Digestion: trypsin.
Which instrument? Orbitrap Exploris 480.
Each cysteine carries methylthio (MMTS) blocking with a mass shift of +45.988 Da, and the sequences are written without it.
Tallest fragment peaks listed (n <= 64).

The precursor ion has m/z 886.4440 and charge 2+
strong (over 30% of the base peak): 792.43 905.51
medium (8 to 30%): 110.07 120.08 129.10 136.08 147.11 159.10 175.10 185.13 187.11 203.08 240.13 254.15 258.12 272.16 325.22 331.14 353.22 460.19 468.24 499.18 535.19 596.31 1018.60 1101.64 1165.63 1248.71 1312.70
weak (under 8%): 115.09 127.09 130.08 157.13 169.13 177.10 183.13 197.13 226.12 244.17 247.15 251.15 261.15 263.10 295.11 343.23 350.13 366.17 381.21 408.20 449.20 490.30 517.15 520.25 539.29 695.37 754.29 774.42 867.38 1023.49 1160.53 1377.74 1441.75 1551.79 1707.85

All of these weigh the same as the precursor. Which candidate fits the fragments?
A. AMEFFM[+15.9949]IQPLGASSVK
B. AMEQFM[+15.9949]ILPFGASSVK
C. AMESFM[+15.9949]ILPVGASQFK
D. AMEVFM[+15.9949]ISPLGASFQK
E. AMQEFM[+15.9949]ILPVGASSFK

AMQEFM[+15.9949]ILPVGASSFK (E). Matching the b and y ions to the spectrum gives 1 for A, 10 for B, 1 for C, 1 for D and 16 for E.

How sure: very high
Peak identities:
mz,ion
792.43,y(8)
905.51,y(9)
120.08,Imm-F
596.31,y(6)
1018.60,y(10)
1248.71,y(12)-CH4SO
1165.63,y(11)
1312.70,y(12)
1101.64,y(11)-CH4SO
147.11,y(1)
331.14,b(3)
468.24,y(4)
460.19,b(4)
754.29,b(6)
774.42,y(8)-H2O
1551.79,y(14)-H2O
1377.74,y(13)-CH4SO
295.11,FM[+15.9949] internal
867.38,b(7)
539.29,y(5)
197.13,PV internal
1441.75,y(13)
695.37,y(7)
169.13,PV-CO internal
381.21,y(3)
408.20,FM[+15.9949]I internal